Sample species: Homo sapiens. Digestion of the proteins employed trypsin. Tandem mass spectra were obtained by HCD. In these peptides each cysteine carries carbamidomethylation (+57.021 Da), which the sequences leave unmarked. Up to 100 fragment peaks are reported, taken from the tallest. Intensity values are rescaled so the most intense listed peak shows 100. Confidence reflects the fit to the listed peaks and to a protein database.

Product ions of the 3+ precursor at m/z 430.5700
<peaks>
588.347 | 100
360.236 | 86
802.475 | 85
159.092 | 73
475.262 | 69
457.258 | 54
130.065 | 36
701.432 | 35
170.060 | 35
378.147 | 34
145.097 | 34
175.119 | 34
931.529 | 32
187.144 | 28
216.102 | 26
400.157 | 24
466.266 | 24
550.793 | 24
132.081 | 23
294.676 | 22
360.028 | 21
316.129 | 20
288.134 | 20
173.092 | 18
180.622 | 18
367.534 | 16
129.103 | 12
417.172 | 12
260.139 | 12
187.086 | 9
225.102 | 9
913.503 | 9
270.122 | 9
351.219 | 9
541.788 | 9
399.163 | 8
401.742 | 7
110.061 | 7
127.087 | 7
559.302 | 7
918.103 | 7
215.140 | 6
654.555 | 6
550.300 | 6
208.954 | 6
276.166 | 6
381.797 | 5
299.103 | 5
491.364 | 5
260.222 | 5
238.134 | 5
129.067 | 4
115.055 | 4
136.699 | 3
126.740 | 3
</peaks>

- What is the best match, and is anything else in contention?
  ATWETILDGKR (90%)

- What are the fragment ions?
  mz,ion
588.35,y5
360.24,y3
802.48,y7
159.09,immonium W
475.26,y4
457.26,y4-H2O
701.43,y6
145.10,a2
175.12,y1
931.53,y8
187.14,int. TI-CO
466.27,y8^2+
550.79,y9-NH3^2+
294.68,y5^2+
316.13,int. WE
288.13,int. TW
173.09,b2
180.62,y3^2+
260.14,int. TW-CO
913.50,y8-H2O
270.12,int. TW-H2O
351.22,y6^2+
401.74,y7^2+
559.30,y9^2+
215.14,int. TI
550.30,y9-H2O^2+
238.13,y4^2+

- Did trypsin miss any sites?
  n = 1; after K10.

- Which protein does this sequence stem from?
  Polycomb protein SUZ12 (SUZ12, Q15022), residues 332 to 342.

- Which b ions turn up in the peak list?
  b2.